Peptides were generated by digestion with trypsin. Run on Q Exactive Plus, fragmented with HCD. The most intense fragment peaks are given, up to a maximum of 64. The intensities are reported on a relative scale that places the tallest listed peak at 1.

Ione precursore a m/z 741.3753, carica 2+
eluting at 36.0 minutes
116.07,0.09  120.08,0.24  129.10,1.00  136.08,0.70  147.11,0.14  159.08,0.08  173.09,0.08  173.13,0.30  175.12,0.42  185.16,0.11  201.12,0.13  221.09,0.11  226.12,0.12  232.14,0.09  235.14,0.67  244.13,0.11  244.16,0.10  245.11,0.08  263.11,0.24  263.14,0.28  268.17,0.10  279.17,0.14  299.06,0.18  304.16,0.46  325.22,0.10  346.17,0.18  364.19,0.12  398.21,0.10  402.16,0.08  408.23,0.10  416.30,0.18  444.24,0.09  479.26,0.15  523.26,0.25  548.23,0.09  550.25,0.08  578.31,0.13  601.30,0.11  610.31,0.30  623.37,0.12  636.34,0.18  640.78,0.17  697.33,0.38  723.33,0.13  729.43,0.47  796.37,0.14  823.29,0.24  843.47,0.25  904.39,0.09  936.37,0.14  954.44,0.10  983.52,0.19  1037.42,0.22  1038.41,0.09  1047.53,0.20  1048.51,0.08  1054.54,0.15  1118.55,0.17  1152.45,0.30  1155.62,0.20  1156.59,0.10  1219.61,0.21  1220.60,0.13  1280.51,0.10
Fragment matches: 136.08 is Y immonium, 175.12 is y1, 235.14 is a2, 263.14 is b2, 346.17 is b3-H2O, 364.19 is b3, 416.30 is y3, 578.31 is y11-CH4SO²⁺, 610.31 is y11²⁺, 729.43 is y6, 843.47 is y7, 983.52 is y9-CH4SO, 1047.53 is y9, 1219.61 is y11
Ranking:
  YVTAGM[+15.9949]NPTDLKR - 0.99
Calculated monoisotopic mass: 1480.7344 Da
Precursor mass error: +1.1 ppm
Matched intensity: 34%
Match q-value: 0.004
Measured neutral mass: 1480.736 Da